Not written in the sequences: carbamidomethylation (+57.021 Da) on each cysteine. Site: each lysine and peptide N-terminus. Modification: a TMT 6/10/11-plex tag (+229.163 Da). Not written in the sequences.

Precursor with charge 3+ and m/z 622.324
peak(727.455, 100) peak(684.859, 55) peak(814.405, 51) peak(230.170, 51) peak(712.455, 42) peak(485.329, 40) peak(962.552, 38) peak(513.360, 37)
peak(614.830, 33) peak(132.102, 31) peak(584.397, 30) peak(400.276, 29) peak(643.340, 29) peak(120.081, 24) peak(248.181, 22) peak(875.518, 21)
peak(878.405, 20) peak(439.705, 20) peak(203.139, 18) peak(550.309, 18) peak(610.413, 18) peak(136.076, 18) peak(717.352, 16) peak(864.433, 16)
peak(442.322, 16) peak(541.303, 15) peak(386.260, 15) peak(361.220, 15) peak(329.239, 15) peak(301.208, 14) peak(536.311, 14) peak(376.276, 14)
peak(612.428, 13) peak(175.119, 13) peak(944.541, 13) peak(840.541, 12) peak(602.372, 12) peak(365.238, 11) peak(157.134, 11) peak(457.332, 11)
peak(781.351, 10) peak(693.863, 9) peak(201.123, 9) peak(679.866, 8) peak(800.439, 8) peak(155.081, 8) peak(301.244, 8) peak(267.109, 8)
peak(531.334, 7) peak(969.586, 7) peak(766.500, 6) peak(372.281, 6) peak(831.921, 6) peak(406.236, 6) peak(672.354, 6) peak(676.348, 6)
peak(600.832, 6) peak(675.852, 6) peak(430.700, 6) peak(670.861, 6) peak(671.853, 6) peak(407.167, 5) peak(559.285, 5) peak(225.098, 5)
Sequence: VGVVQYSHEGTFEAI [0.99]
Intensity explained: 48%; Backbone bonds with an ion: 13 of 14; Species: Homo sapiens; Observed mass: 1863.950 Da
Assignments: imm. F 120.081, y1 132.102, imm. Y 136.076, y2 203.139, internal SH 225.098, cleaved tag 230.170, internal HE 267.109, a1 301.244, b1 329.239, b2 386.260, a3 457.332, b3 485.329, b8-H2O^2+ 541.303, b8^2+ 550.309, b4 584.397, b9^2+ 614.830, b10^2+ 643.340, b11-H2O^2+ 684.859, b11^2+ 693.863, b5 712.455, b13^2+ 831.921, b6 875.518, b7-H2O 944.541, b7 962.552

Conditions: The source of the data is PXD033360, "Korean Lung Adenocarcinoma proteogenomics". Taxonomy: Homo sapiens. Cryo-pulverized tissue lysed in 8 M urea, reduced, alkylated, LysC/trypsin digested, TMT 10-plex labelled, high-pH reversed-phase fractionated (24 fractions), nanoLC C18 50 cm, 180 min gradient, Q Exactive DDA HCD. Sample conditions: material: lung tissue; clinical group: never-smoker lung adenocarcinoma without EGFR or ALK alteration; extract: tryptic peptides, high-pH reversed-phase fraction, global proteome; fraction: 11. The enzyme used for digestion was trypsin. Peptides were fragmented with HCD and the spectra were recorded on Q Exactive.